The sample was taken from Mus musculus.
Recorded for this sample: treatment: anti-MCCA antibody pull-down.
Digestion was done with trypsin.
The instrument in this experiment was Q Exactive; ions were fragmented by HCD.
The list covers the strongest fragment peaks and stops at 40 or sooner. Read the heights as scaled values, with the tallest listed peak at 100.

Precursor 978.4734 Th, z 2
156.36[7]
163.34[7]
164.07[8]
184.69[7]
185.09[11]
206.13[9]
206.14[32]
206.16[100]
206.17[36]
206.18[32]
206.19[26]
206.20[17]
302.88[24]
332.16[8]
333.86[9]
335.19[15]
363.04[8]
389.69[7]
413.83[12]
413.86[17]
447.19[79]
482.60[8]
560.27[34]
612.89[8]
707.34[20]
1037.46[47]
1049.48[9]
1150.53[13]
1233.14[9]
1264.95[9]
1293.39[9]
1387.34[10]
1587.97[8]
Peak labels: b2 (185.09) | b3 (332.16) | y3 (335.19) | b4 (447.19) | b5 (560.27) | b6 (707.34) | y10 (1037.46) | y11 (1150.53)
Proposed peptide: (+42.01)-AAFDIFVLGAEDGC(+57.02)ISTK
Assignment confidence: 40%
Measured neutral mass: 1954.932 Da